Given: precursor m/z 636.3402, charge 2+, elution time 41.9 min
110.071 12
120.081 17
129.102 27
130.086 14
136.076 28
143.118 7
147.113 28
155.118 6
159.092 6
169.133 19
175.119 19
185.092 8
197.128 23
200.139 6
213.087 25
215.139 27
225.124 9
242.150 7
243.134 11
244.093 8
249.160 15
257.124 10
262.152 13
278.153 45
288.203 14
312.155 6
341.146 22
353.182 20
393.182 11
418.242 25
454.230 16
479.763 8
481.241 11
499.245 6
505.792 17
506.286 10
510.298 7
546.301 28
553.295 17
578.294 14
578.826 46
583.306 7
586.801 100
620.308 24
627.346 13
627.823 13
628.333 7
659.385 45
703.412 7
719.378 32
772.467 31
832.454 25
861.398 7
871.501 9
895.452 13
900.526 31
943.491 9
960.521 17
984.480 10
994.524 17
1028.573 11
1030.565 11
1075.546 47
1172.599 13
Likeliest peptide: VPDQLVNLDMK
Posterior probability: 99%
Mods: none
Chemical formula: C55H94N14O18S
Backbone bonds with an ion: 9 of 10
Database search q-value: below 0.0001
Precursor neutral mass: 1270.666 Da
Fragment annotation: 147.113 y1, 278.153 y2, 393.182 y3, 620.308 y5, 719.378 y6, 832.454 y7, 960.521 y8, 1075.546 y9, 1172.599 y10, 586.801 y10++, 197.128 b2, 312.155 b3, 553.295 b5, 994.524 b9, 129.102 y1-H2O, 130.086 y1-NH3, 943.491 y8-NH3, 578.294 y10-NH3++, 169.133 a2, 627.823 p-NH3++, 185.092 internal PD-CO, 213.087 internal PD, 242.150 internal QL, 244.093 internal DQ, 341.146 internal PDQ, 454.230 internal PDQL

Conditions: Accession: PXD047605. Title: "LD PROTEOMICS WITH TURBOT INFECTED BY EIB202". Species: Scophthalmus maximus. Digested with trypsin. Instrument used: Q Exactive HF. Fragmentation used: HCD.